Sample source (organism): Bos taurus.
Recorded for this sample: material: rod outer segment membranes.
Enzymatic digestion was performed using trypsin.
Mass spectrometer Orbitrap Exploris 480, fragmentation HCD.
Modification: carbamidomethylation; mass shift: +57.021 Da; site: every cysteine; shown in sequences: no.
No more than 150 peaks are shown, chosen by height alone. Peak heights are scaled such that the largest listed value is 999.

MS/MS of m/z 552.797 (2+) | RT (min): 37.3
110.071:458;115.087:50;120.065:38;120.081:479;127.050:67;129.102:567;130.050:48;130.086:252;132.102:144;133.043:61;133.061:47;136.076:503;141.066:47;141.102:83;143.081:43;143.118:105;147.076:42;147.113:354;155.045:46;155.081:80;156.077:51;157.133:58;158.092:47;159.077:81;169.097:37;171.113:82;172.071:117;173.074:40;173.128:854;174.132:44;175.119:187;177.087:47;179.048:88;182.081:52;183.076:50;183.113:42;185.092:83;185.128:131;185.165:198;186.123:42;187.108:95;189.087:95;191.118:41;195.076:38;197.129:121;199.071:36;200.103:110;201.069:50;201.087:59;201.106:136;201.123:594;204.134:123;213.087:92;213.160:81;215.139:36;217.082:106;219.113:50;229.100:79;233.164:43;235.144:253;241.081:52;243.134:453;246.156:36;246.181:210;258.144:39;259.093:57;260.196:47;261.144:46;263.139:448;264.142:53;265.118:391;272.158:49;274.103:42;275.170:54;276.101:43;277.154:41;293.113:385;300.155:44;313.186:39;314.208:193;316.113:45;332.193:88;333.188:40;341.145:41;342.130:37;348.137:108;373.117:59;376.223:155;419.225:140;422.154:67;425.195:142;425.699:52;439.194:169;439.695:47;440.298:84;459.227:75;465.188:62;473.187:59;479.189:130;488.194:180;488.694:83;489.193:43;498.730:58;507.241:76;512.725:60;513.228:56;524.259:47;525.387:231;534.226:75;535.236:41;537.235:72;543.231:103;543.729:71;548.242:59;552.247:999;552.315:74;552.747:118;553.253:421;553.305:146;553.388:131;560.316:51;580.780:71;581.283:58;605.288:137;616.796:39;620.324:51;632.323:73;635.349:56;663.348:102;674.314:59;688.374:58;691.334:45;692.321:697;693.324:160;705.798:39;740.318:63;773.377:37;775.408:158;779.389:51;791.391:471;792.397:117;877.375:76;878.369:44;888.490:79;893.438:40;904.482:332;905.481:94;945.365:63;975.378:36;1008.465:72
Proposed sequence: SIIVSGESGAGK (0.99)
Modifications: none; Calculated monoisotopic mass: 1103.5823 Da; Matched intensity: 27%; Cleavages seen: 9 of 11; Precursor neutral mass: 1103.579 Da
Fragment annotation: y1-H2O at 129.102 | y1-NH3 at 130.086 | y1 at 147.113 | a2 at 173.128 | a2 isotope at 174.132 | b2-H2O at 183.113 | y2-H2O at 186.123 | y2-NH3 at 187.108 | b2 at 201.123 | y2 at 204.134 | y3-NH3 at 258.144 | internal-SGE at 274.103 | y3 at 275.170 | b3 at 314.208 | y4 at 332.193 | y5 at 419.225 | y7 at 605.288 | y8-H2O at 674.314 | y8 at 692.321 | y8 isotope at 693.324 | y9-H2O at 773.377 | y9 at 791.391 | y9 isotope at 792.397